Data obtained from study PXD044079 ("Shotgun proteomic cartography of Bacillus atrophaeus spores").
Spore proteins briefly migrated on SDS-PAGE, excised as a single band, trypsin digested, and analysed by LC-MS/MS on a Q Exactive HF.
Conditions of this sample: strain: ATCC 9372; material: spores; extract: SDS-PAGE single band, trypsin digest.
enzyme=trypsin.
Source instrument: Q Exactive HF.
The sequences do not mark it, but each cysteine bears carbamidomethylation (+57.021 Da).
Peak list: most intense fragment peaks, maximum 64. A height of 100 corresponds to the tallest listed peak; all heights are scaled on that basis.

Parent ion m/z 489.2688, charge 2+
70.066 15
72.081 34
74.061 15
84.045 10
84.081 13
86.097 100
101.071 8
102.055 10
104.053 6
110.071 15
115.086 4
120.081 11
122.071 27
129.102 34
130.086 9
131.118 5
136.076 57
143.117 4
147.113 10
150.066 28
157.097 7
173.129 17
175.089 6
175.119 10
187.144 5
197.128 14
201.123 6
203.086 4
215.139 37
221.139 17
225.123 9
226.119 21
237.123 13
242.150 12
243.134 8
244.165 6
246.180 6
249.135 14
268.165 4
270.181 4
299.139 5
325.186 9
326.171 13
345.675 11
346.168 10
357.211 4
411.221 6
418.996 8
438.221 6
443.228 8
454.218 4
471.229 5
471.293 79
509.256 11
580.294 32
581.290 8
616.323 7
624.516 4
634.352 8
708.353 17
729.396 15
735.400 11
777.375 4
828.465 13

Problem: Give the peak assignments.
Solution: y1 at 147.113 | y2 at 246.180 | y4 at 471.293 | y5 at 634.352 | y6 at 735.400 | b2 at 243.134 | y1-H2O at 129.102 | y1-NH3 at 130.086 | y3-NH3 at 357.211 | b2-H2O at 225.123 | b3-H2O at 326.171 | a1 at 102.055 | a2 at 215.139 | int. PQ at 226.119 | int. PQV at 325.186 | Imm-P at 70.066 | Imm-V at 72.081 | Imm-T at 74.061 | Imm-E-H2O at 84.045 | Imm-K-NH3 at 84.081 | Imm-L/I at 86.097 | Imm-Q at 101.071 | Imm-Y at 136.076

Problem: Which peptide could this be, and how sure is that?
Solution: ELTYPQVK
Conf.: confident, 99%
Close rivals: none found

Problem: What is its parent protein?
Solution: DUF3298/DUF4163 domain-containing protein (BATR1942_17535, A0ABM5M2H0), residues 49 to 56.

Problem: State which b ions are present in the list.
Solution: b2.

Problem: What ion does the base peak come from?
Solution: m/z 86.097 = Imm-L/I; the immonium ion of leucine or isoleucine.